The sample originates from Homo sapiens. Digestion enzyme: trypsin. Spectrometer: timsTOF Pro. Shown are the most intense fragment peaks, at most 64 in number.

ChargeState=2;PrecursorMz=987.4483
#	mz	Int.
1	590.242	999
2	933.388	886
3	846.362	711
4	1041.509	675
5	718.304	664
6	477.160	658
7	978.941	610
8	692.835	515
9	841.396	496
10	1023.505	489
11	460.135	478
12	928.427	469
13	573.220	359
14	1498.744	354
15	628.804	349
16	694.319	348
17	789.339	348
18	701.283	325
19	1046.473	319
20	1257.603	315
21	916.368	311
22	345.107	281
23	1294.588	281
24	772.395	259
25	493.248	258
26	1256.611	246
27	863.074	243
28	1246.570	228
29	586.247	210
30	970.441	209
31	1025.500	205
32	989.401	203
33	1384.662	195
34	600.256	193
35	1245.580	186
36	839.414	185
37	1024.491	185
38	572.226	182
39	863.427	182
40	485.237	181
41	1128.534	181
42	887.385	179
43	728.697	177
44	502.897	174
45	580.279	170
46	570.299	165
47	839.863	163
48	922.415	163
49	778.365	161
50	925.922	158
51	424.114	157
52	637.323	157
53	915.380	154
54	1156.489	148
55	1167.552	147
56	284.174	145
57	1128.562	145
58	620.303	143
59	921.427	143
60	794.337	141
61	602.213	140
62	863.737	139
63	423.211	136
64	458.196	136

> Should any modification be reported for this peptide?
None to report.

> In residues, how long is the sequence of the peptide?
18 residues.

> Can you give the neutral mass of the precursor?
(m/z − 1.00728) × 2 = 1972.882 Da.

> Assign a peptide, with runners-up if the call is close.
* NLHQSNFSLSGAQIDDNN	99%

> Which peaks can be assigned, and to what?
345.107  y3-NH3
460.135  y4-NH3
477.160  y4
493.248  b4
572.226  y5-H2O
573.220  y5-NH3
580.279  b5
590.242  y5
628.804  b12²⁺
692.835  b13²⁺
694.319  b6
701.283  y6-NH3
718.304  y6
789.339  y7
841.396  b7
846.362  y8
915.380  y9-H2O
916.368  y9-NH3
921.427  b17²⁺
928.427  b8
933.388  y9
978.941  p-NH3²⁺
1023.505  b9-H2O
1024.491  b9-NH3
1025.500  b9-NH3+i
1041.509  b9
1046.473  y10
1128.534  b10
1167.552  b11-H2O
1256.611  b12
1384.662  b13

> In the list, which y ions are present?
y4, y5, y6, y7, y8, y9 and y10.